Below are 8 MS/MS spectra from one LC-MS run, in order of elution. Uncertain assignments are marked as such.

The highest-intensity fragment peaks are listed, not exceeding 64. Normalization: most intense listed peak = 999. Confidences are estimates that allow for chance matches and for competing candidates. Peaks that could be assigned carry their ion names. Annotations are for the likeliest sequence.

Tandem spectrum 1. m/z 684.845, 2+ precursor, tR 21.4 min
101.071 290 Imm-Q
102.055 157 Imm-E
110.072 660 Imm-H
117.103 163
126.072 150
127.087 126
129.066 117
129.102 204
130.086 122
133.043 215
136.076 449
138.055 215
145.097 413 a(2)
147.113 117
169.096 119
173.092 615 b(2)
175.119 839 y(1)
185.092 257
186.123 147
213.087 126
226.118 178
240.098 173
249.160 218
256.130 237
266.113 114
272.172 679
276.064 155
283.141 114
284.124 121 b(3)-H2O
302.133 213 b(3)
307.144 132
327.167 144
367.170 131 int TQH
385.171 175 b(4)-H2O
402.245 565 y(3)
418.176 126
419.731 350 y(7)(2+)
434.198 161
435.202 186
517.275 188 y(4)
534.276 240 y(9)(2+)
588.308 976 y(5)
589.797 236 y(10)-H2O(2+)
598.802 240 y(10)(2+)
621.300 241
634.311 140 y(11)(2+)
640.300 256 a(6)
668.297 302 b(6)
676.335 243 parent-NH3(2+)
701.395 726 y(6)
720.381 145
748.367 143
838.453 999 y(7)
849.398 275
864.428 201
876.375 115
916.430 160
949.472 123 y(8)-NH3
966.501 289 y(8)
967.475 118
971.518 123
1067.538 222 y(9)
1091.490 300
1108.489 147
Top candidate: TAETQHIADQVR
Match confidence: 0.99
Formula: C56H93N19O21
Calculated monoisotopic mass: 1367.6793 Da
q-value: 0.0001
Taxon: Homo sapiens

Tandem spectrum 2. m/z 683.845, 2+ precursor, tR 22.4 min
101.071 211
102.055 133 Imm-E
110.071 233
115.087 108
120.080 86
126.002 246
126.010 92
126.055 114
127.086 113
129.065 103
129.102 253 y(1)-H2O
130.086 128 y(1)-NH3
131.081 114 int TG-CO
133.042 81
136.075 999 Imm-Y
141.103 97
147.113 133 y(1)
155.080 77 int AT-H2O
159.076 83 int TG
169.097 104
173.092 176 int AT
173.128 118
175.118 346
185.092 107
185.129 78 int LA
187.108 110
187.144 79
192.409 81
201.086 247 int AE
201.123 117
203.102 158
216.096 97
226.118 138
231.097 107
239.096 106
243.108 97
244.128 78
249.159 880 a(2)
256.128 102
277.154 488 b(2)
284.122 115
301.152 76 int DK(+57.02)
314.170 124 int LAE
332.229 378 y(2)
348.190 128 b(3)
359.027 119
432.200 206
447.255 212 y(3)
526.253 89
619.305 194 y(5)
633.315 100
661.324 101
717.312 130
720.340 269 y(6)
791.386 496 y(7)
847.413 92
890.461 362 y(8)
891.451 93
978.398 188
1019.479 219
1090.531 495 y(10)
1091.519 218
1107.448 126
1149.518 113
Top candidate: YLAEVATGDDK(+57.02)K
Match confidence: 0.75
Runners-up: anything else [0.25]

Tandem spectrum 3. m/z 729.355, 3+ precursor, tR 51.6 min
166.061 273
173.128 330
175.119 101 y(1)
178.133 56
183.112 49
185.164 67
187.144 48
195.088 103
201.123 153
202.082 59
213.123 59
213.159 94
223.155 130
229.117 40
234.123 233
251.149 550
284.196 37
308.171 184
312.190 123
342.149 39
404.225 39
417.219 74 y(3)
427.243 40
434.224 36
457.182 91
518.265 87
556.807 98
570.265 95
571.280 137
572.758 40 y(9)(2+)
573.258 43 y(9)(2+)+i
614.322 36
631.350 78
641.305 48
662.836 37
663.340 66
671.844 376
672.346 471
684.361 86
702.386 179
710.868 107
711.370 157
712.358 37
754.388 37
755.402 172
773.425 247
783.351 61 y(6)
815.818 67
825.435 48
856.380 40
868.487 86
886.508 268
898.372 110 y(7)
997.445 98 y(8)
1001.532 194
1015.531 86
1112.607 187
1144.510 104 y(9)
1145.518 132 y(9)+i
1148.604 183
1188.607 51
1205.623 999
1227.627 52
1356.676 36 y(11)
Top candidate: GFVPSDRALVFVDNHDNQR
Match confidence: 0.70
Runners-up: anything else [0.30]

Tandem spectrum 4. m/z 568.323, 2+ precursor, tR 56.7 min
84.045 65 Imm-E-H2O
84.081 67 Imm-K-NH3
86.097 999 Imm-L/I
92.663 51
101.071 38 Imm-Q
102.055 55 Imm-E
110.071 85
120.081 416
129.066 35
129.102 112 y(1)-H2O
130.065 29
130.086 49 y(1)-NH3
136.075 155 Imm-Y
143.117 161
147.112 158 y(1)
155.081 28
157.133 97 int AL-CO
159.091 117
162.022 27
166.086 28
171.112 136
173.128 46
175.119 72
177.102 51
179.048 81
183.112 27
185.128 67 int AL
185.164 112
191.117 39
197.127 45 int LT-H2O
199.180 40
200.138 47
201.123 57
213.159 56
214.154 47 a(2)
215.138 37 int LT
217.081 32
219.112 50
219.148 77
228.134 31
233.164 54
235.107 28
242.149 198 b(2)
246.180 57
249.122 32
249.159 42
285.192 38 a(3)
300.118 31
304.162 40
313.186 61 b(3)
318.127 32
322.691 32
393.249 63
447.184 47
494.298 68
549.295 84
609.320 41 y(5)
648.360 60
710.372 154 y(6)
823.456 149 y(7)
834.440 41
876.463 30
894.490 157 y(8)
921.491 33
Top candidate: LQALTIYEGK
Match confidence: 0.99
Formula: C52H86N12O16
Calculated monoisotopic mass: 1134.6285 Da
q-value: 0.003
Taxon: Homo sapiens

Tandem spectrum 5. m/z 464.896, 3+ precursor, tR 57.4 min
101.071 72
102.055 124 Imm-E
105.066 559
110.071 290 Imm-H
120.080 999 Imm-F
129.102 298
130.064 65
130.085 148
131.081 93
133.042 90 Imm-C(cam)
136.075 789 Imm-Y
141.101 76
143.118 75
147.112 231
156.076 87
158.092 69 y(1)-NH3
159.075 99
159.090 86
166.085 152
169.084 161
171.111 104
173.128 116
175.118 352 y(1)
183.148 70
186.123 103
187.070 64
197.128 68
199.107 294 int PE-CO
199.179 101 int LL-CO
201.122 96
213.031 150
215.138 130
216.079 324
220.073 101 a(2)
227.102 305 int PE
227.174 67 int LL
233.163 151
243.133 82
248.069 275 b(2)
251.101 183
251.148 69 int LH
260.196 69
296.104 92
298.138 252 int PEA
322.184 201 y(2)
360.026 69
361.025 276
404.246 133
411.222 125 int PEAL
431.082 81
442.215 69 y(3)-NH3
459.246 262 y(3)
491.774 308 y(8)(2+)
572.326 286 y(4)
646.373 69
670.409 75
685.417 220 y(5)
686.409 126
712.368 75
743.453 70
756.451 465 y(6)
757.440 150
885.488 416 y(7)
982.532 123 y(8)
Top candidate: SC(+57.02)YPEALLHFR
Match confidence: 0.99
Formula: C63H93N17O17S
Calculated monoisotopic mass: 1391.6656 Da
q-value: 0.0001
Taxon: Homo sapiens

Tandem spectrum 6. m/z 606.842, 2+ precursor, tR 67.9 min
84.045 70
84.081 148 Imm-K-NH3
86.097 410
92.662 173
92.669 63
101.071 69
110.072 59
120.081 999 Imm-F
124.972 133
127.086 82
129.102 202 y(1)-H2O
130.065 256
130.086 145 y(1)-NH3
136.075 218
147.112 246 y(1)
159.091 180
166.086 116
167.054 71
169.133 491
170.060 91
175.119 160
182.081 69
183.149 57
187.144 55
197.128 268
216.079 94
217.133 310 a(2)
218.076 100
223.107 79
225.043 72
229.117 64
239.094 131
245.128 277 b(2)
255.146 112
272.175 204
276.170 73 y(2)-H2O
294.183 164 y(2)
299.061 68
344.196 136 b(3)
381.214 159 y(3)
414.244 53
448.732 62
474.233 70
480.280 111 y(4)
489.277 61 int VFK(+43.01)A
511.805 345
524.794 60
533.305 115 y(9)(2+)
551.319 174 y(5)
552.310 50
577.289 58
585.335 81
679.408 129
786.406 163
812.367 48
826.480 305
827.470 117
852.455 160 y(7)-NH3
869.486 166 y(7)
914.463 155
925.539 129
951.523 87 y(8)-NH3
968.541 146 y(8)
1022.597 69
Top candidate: FPVFK(+43.01)AVSFK
Match confidence: 0.55
Runners-up: (+43.01)-FPVFKAVSFK [0.30]; anything else [0.15]
The doubt is over which residue is modified.
Taxon: Homo sapiens

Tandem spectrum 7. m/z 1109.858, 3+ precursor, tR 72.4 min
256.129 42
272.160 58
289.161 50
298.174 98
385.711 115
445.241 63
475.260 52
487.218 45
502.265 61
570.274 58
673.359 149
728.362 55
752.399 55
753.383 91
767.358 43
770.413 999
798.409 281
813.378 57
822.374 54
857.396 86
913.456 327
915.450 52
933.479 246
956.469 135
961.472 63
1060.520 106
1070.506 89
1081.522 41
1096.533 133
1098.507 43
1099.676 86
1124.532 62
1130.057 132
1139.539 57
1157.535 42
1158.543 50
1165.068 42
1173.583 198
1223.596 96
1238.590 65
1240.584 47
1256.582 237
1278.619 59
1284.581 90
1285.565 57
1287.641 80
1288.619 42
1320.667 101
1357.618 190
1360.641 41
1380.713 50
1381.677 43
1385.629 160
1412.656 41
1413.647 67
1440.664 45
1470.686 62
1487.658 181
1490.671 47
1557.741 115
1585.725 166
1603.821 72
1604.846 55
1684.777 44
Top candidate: unidentified

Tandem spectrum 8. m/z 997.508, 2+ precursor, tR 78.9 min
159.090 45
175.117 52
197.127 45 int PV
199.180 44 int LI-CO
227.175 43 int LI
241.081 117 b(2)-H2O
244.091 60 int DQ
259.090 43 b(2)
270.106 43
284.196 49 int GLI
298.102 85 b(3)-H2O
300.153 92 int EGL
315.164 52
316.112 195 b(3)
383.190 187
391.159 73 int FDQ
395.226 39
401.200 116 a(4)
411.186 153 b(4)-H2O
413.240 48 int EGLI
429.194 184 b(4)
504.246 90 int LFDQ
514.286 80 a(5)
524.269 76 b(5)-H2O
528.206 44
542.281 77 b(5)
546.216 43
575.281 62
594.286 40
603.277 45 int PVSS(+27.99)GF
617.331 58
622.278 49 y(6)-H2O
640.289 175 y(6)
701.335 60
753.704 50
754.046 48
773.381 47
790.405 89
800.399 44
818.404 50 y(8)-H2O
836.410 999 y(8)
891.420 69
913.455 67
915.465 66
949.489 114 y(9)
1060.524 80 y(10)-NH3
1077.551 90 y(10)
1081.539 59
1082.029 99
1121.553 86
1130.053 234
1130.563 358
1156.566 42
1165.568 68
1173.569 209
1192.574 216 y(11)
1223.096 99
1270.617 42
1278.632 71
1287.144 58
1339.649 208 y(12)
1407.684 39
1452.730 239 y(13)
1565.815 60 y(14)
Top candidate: EEGLILFDQIPVSS(+27.99)GFSK
Match confidence: 0.30
Runners-up: EEGLILFDQIPVS(+27.99)SGFSK [0.30]; EEGLILFDQIPVSSGFS(+27.99)K [0.30]
The doubt is over which residue is modified.
Taxon: Homo sapiens

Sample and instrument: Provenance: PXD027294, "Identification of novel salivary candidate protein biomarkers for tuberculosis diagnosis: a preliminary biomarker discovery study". The specimen is from Homo sapiens. For digestion, trypsin was used. The measurements used Q Exactive as the mass spectrometer and HCD for fragmentation.